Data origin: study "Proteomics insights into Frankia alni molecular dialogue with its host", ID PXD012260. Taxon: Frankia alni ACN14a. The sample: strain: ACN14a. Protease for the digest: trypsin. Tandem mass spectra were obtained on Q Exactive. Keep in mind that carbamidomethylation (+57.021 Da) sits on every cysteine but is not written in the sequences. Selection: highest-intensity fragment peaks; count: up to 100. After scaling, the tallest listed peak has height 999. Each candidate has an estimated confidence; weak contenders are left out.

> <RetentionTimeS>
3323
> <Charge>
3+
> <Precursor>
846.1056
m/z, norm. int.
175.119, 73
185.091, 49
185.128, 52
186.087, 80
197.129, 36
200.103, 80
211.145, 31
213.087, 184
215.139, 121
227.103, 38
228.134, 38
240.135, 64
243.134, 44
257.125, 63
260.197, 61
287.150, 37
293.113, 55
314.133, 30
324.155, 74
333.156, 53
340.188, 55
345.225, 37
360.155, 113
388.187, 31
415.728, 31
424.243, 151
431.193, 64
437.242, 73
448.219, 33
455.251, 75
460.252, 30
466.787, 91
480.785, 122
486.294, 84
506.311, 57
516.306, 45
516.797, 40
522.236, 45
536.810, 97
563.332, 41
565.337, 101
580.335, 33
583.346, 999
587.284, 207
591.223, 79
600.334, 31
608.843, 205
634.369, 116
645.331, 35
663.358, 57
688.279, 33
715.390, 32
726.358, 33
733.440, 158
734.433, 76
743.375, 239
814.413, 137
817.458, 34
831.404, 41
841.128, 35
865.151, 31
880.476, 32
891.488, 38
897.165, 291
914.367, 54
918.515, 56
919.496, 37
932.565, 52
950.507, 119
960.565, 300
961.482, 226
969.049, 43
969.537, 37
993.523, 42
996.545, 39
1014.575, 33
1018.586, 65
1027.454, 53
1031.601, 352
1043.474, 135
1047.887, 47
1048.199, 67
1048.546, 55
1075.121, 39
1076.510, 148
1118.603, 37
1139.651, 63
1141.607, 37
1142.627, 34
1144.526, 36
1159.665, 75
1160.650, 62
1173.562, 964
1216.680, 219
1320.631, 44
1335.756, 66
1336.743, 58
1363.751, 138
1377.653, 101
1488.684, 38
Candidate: LALAHGAVNLAQGFPDFACPPELK [secure]
Modifications: only the fixed ones; Theoretical neutral mass: 2535.2944 Da; Mass error: +0.2 ppm; Explained intensity: 72%; Cleavages seen: 18 of 23; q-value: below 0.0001; Protein match: Transaminase (FRAAL6066, Q0RCY4); Species: Frankia alni; Residues whose order the peaks leave open: L1-A2, L3-H5, P21-E22, L23-K24
Peak annotations:
185.091,internal PD-CO
185.128,b2
186.087,internal QG
200.103,internal AQ
213.087,internal PD
215.139,internal EL-CO
227.103,internal PE
228.134,internal NL
243.134,internal EL
257.125,internal AQG
260.197,y2
324.155,internal PPE
333.156,internal QGF
340.188,internal PEL
360.155,internal FPD
415.728,b9-NH3++
424.243,b9++
431.193,internal PDFA
437.242,internal PPEL
480.785,b10++
486.294,y4
506.311,b5
516.306,b11++
563.332,b6
565.337,y5-H2O
580.335,b12++
583.346,y5
587.284,y10++
591.223,internal PDFAC
600.334,b13-NH3++
608.843,b13++
634.369,b7
688.279,internal PDFACP
733.440,b8
743.375,y6
814.413,y7
932.565,a10
960.565,b10
961.482,y8
1014.575,b11-NH3
1031.601,b11
1076.510,y9
1142.627,b12-NH3
1159.665,b12
1173.562,y10
1216.680,b13
1320.631,y11
1335.756,a14
1363.751,b14
1377.653,y12
1488.684,y13-NH3